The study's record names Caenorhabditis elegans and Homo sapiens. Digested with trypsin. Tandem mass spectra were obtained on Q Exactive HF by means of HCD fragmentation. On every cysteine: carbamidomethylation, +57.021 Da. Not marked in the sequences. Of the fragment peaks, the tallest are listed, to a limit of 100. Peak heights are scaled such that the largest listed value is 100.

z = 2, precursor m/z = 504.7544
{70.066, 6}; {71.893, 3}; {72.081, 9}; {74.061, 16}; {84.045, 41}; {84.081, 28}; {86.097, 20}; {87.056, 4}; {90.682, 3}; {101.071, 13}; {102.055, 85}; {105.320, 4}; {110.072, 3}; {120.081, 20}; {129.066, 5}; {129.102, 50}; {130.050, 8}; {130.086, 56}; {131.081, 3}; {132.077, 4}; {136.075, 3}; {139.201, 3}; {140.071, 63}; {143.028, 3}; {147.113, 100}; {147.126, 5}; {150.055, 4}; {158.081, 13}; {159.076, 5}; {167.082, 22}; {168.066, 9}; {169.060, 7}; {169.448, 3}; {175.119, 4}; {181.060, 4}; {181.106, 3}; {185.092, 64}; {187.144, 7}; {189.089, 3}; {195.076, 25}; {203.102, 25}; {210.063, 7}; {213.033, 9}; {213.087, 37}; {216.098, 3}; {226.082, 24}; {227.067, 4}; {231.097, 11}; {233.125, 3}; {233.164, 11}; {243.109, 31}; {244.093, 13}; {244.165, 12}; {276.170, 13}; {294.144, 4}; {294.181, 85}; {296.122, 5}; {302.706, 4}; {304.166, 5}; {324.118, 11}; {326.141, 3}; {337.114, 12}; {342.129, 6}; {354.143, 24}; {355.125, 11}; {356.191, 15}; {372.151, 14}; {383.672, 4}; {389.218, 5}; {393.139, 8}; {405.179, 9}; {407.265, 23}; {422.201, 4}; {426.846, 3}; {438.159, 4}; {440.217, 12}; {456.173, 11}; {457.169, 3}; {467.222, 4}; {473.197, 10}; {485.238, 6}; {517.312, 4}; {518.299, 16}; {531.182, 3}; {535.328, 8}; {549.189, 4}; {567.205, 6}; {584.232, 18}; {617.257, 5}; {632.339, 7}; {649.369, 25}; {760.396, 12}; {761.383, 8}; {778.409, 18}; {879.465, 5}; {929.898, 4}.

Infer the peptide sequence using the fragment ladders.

Given a precursor m/z of 504.7544 and a charge of 2+, the neutral mass equals 1007.494 Da.

y-ion series, C-terminus onward, starting at 19.018 (water plus a proton):
y1 147.113: +128.095 = K
y2 294.181: +147.068 = F
y3 407.265: +113.084 = L/I
y4 535.328: +128.063 = Q
y5 649.369: +114.041 = N
y6 778.409: +129.040 = E
y7 879.465: +101.056 = T
From the last y ion to the intact peptide (MH+): 129.04 = E

ETENQLFK matches; calculated mass 1007.492 Da. Caveat: nothing in these steps tells L from I.

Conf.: 0.99
Ions assigned:
| m/z | ion |
|---|---|
| 147.113 | y1 |
| 294.181 | y2 |
| 102.055 | a1 |
| 130.086 | y1-NH3 |
| 129.102 | y1-H2O |
| 84.045 | imm E-H2O |
| 213.087 | b2-H2O |
| 243.109 | int NQ |
| 84.081 | imm K-NH3 |
| 203.102 | a2 |
| 649.369 | y5 |
| 226.082 | int EN-H2O |
| 354.143 | int ENQ-H2O |
| 407.265 | y3 |
| 120.081 | imm F |
| 86.097 | imm L/I |
| 778.409 | y6 |
| 584.232 | b5-H2O |
| 518.299 | y4-NH3 |
| 74.061 | imm T |
| 356.191 | int NQL |
| 372.151 | int ENQ |
| 276.170 | y2-H2O |
| 101.071 | imm Q |
| 244.093 | int EN |
| 760.396 | y6-H2O |
| 456.173 | b4-H2O |
| 231.097 | b2 |
| 473.197 | int TENQ |
| 535.328 | y4 |
| 761.383 | y6-NH3 |
| 632.339 | y5-NH3 |
| 342.129 | b3-H2O |
| 485.238 | int ENQL |
| 879.465 | y7 |
| 389.218 | int QLF |
| 517.312 | y4-H2O |
| 87.056 | imm N |
| 216.098 | int EN-CO |